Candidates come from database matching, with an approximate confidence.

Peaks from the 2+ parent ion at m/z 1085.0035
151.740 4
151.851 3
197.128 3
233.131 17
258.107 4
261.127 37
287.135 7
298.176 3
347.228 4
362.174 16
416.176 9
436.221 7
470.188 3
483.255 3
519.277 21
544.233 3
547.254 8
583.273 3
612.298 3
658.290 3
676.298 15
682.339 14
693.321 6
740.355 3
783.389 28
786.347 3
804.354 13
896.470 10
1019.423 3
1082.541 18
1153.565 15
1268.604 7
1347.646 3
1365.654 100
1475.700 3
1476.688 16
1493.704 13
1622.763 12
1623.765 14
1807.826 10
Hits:
  M(ox)LTGQEQPDAGEITYGDTVK [0.99]
Formula: C91H145N23O36S
Theoretical neutral mass: 2167.9943 Da
Intensity explained: 95%
Cleavages seen: 13 of 19
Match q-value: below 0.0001
From protein: Energy-dependent translational throttle protein EttA (ettA, A1B3K6)
Neutral mass: 2167.992 Da
Residues whose order the peaks leave open: M1-L2, G4-Q5, G11-E12, G16-D17, T18-K20
Peak identities:
347.228  y3
519.277  y5
682.339  y6
783.389  y7
896.470  y8
1082.541  y10
1153.565  y11
1268.604  y12
1365.654  y13
1493.704  y14
1622.763  y15
1807.826  y17
261.127  b2
362.174  b3
547.254  b5
676.298  b6
804.354  b7
1347.646  y13-H2O
1475.700  y14-H2O
1476.688  y14-NH3
197.128  b2-CH4SO
298.176  b3-CH4SO
483.255  b5-CH4SO
612.298  b6-CH4SO
658.290  b6-H2O
740.355  b7-CH4SO
786.347  b7-H2O
233.131  a2
258.107  internal QE
287.135  internal TGQ
416.176  internal TGQE
470.188  internal EQPD
583.273  internal PDAGEI
1623.765  y15 M+1

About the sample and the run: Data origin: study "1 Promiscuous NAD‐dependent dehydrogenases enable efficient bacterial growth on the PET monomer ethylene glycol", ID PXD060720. The analysed material came from Paracoccus denitrificans SD1. Recorded for this sample: material: cells. Cleaved with trypsin. These are HCD spectra acquired on Orbitrap Exploris 480.